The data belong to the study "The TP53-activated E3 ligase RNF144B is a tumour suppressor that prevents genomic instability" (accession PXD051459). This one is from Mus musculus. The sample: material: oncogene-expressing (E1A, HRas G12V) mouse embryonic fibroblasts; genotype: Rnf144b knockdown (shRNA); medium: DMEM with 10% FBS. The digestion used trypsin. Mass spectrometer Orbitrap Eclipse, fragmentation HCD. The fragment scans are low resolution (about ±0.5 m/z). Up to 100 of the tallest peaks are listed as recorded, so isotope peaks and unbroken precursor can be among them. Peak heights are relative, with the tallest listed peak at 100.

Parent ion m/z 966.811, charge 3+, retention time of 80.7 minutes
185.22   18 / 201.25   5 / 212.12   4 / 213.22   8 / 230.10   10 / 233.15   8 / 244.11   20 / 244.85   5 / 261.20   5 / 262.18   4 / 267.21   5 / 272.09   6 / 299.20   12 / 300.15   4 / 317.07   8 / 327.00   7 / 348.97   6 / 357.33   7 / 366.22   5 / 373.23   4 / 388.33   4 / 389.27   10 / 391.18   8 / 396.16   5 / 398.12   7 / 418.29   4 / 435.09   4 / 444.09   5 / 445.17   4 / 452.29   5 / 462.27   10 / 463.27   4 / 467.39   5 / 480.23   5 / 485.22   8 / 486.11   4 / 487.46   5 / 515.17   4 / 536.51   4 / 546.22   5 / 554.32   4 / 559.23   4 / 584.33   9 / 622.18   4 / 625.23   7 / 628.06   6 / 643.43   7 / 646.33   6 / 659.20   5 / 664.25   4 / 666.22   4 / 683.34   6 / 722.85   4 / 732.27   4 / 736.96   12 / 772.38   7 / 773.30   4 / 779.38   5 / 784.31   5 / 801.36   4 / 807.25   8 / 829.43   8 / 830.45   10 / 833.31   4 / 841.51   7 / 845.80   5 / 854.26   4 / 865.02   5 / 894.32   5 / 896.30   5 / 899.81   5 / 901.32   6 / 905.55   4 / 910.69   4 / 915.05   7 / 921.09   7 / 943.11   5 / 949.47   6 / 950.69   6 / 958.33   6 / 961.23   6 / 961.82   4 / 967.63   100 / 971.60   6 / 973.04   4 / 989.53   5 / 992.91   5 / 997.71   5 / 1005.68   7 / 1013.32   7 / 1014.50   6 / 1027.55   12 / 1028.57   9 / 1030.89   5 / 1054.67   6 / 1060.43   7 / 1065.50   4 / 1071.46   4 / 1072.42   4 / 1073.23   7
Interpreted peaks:
  244.11 y2 +PK
  357.33 y3 +L
  485.22 y4 +Q
  584.33 y5 +V
  683.34 y6 +V
  841.51 y8 +SA
  1027.55 y10 +GE
  921.09 y17++
  971.60 y18++ +T
  807.25 y22+++
  230.10 b3 +TGA
  317.07 b4 +S
  480.23 b5 +Y
  829.43 b8 +YGE
  1073.23 b20++
  212.12 b3-H2O
  625.23 b6-H2O
  1028.57 y10 isotope
Candidates, best first:
#1 TGASYYGEQTLHYIATN[Deamidated]GESAVVQLPK | 98%
Modified residues: deamidation on N17 | Monoisotopic mass: 2897.4083 Da | From protein: Eukaryotic translation initiation factor 2A (Eif2a, Q8BJW6) | Taxon: Mus musculus